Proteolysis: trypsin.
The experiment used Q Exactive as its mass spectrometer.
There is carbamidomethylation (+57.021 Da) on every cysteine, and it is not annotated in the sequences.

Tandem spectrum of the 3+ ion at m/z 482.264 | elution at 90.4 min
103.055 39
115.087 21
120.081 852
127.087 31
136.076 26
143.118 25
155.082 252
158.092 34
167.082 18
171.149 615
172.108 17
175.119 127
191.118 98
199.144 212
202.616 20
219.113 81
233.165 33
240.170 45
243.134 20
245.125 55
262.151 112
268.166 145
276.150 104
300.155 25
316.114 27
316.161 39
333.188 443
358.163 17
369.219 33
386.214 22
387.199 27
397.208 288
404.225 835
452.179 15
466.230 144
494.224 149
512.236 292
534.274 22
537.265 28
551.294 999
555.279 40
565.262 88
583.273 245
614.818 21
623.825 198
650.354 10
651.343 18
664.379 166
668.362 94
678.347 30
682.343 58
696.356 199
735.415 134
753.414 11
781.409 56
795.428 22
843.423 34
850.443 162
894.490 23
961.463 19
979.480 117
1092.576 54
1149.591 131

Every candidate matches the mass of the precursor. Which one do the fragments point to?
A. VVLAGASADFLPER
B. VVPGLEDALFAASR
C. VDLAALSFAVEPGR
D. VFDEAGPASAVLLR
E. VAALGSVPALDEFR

Answer: B

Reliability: very strong
Fragment annotation:
| m/z | ion |
|---|---|
| 120.08 | immonium F |
| 127.09 | int. PG-CO |
| 155.08 | int. PG |
| 158.09 | y1-NH3 |
| 171.15 | a2 |
| 175.12 | y1 |
| 191.12 | int. FA-CO |
| 199.14 | b2 |
| 202.62 | y4++ |
| 219.11 | int. FA |
| 243.13 | int. LE |
| 245.13 | y2-NH3 |
| 262.15 | y2 |
| 268.17 | int. PGL |
| 276.15 | y5++ |
| 300.16 | int. GLE |
| 316.11 | int. EDA |
| 316.16 | y3-NH3 |
| 333.19 | y3 |
| 358.16 | int. LED |
| 386.21 | y4-H2O |
| 387.20 | y4-NH3 |
| 397.21 | int. PGLE |
| 404.23 | y4 |
| 512.24 | int. PGLED |
| 551.29 | y5 |
| 583.27 | int. PGLEDA |
| 614.82 | y12-H2O++ |
| 623.83 | y12++ |
| 664.38 | y6 |
| 735.42 | y7 |
| 753.41 | a8 |
| 781.41 | b8 |
| 850.44 | y8 |
| 894.49 | b9 |
| 979.48 | y9 |
| 1092.58 | y10 |
| 1149.59 | y11 |